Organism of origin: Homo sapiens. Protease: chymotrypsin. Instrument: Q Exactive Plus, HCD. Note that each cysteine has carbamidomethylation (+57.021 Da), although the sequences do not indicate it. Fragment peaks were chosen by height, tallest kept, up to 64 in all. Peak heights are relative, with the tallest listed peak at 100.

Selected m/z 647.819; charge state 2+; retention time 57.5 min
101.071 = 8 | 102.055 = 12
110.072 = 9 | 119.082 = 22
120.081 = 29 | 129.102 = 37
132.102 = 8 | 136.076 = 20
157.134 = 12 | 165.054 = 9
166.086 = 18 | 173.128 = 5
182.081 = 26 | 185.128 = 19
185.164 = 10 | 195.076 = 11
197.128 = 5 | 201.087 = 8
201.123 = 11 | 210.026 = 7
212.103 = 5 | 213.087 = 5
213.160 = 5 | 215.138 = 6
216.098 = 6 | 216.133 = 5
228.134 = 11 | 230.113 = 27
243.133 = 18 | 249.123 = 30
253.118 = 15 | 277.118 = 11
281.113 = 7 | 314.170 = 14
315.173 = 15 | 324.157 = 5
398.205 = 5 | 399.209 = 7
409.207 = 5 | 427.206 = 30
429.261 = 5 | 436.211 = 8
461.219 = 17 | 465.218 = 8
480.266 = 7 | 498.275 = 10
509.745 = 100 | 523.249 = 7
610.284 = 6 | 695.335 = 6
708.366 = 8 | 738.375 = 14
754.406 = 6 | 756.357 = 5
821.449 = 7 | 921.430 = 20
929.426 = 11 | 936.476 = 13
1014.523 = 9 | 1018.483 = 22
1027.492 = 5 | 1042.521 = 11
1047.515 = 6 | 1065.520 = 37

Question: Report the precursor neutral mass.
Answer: Result 1293.623 Da; calc: (m/z − 1.00728) × 2.

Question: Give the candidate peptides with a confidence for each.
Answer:
1) TQEDIDRAIAY	0.99

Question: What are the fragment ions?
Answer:
182.081,y1
253.118,y2
708.366,y6
821.449,y7
936.476,y8
1065.520,y9
230.113,b2
929.426,b8
465.218,b8^2
1042.521,b9
1047.515,y9-H2O
212.103,b2-H2O
213.087,b2-NH3
1014.523,a9
101.071,Imm-Q
102.055,Imm-E
136.076,Imm-Y

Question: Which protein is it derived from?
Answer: Small ribosomal subunit protein uS9m (MRPS9, P82933), residues 100 to 110.

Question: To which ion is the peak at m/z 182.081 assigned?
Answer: The annotation at m/z 182.081 is y1, which stands for the last residue (Y), charge 1+.

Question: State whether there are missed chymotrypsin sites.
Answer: The peptide contains none.

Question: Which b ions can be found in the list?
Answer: b2, b8 and b9.